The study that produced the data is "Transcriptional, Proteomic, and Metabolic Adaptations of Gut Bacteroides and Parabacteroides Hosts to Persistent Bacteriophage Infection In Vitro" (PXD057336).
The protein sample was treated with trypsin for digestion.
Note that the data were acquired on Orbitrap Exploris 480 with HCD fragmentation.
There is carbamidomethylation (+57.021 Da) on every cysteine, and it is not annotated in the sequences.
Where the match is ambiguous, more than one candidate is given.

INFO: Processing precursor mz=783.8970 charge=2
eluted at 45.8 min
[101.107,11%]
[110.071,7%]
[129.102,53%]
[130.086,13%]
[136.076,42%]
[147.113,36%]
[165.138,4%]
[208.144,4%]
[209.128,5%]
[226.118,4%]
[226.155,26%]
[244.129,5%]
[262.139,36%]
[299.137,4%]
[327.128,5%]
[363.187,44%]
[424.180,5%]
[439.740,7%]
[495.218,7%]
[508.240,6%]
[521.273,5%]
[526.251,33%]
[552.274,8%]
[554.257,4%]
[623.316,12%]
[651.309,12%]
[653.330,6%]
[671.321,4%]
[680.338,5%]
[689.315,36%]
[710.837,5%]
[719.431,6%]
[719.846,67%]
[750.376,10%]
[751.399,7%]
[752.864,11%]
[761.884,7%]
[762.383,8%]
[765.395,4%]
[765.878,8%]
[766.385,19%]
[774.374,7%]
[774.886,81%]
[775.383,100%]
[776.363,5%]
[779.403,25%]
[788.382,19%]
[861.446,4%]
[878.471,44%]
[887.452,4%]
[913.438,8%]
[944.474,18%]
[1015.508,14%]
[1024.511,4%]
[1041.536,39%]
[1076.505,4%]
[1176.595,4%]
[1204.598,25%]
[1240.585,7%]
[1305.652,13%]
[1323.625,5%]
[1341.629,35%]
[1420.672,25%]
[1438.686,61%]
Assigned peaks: y1 +K 147.113; y2 +D 262.139; y3 +T 363.187; y4 +Y 526.251; y5 +Y 689.315; y6 +V 788.382; y7 +V 887.452; y8 +G 944.474; y9 +A 1015.508; y12 +D[-18.0106]GA 1240.585; y13 +T 1341.629; y13++ 671.321; y14 +P 1438.686; y14++ 719.846; b2 +KP 226.155; b6 552.274; b7 +A 623.316; b8 +G 680.338; b9 +V 779.403; b10 +V 878.471; b10++ 439.740; b11 +Y 1041.536; b11++ 521.273; b12 +Y 1204.598; b13 +T 1305.652; b13++ 653.330; b14 +D 1420.672; b14++ 710.837; y1-H2O 129.102; y1-NH3 130.086; y2-H2O 244.129; y4-H2O 508.240; y13-H2O 1323.625; b2-H2O 208.144; b2-NH3 209.128; b9-NH3 762.383; b10-NH3 861.446; b11-NH3 1024.511; a1 101.107; p-H2O++ 774.886; p-NH3++ 775.383; int. TD[-18.0106]GA 327.128; int. PTD[-18.0106]GA 424.180; int. PTD[-18.0106]GAA 495.218; imm. Y 136.076
Candidates, best first:
1. KPTD[-18.0106]GAAGVVYYTDK	80%